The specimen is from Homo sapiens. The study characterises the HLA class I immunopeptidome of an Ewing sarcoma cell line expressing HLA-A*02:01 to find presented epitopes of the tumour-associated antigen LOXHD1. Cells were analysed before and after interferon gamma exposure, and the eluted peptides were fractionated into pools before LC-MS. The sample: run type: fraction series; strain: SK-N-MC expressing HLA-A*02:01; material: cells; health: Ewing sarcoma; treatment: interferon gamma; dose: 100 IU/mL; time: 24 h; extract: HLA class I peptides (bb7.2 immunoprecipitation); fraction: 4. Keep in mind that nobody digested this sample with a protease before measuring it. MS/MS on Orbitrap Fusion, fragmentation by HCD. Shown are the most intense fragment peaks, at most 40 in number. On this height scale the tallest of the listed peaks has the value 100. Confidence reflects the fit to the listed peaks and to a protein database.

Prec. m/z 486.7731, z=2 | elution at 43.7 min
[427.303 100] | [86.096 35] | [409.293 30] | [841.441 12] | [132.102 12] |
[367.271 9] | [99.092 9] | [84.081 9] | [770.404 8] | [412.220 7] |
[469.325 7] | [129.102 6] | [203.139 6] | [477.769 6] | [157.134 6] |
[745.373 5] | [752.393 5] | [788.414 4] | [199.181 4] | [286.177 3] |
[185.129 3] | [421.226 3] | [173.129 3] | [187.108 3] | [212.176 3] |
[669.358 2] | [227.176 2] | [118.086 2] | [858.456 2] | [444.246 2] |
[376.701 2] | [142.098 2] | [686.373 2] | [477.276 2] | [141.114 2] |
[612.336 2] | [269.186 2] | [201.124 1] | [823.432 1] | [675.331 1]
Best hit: KLDSPAGTAL (firm)
Molecular formula: C42H73N11O15
Theoretical neutral mass: 971.5288 Da
Error: +3.0 ppm
Intensity explained: 36%
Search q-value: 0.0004
Protein: Pyrroline-5-carboxylate reductase 1, mitochondrial (PYCR1, P32322)
Species: Homo sapiens
Neutral mass: 971.532 Da
Assignments: [(84.081, "K-NH3 immonium"), (86.096, "L/I immonium"), (132.102, "y1"), (185.129, "y2-H2O"), (203.139, "y2"), (286.177, "y3-H2O"), (376.701, "b8-H2O^2"), (412.220, "b9-H2O^2"), (421.226, "b9^2"), (444.246, "b4"), (477.769, "p-H2O^2"), (612.336, "b6"), (669.358, "b7"), (752.393, "b8-H2O"), (770.404, "b8"), (823.432, "b9-H2O"), (841.441, "b9")]